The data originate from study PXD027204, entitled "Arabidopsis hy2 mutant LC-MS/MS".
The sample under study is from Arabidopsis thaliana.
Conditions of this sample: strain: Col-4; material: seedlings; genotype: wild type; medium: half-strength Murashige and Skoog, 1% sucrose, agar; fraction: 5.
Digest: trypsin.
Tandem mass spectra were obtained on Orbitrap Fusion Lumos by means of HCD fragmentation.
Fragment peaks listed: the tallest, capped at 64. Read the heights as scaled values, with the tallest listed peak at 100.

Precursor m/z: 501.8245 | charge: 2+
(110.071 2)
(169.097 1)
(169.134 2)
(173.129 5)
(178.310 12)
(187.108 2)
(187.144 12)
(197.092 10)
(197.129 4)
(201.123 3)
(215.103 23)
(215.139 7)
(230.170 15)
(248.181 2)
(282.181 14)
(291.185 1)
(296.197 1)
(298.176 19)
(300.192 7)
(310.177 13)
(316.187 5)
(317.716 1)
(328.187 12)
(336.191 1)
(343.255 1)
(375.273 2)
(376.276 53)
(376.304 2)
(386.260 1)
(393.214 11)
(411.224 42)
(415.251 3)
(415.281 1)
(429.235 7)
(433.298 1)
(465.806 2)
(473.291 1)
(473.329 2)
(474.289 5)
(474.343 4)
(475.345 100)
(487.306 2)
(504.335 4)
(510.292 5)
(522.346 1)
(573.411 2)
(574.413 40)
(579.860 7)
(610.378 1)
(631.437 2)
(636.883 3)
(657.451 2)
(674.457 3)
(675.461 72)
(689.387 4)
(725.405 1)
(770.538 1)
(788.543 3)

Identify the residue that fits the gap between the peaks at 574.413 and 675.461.
Delta = 101.048; match: threonine (T) (residue mass 101.048).

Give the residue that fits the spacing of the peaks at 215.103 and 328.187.
The difference is 113.084, which corresponds to leucine or isoleucine (L/I), residue mass 113.084.

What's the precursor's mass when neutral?
1001.634 Da, obtained as 2 × (m/z − 1.00728).

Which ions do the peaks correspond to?
y1 +K(tmt) 376.28
y2 +V 475.35
y3 +V 574.41
y4 +T 675.46
y5 +I 788.54
b2 +(ac)-AT 215.10
b3 +I 328.19
b4 +T 429.24
y4-H2O 657.45
y5-H2O 770.54
y5-NH3++ 386.26
b2-H2O 197.09
b3-H2O 310.18
b4-H2O 411.22
b5-H2O 510.29
a2 187.11
a3 300.19
int. TV-CO 173.13
int. TI-CO 187.14
int. TI-H2O 197.13
int. TV 201.12
int. TI 215.14
int. TIT-H2O 298.18
int. TIT 316.19
cleaved tag 230.17

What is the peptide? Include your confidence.
(ac)-ATITVVK(tmt), 99%

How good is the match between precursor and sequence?
Error in ppm: +2.1 (calculated m/z 501.8235).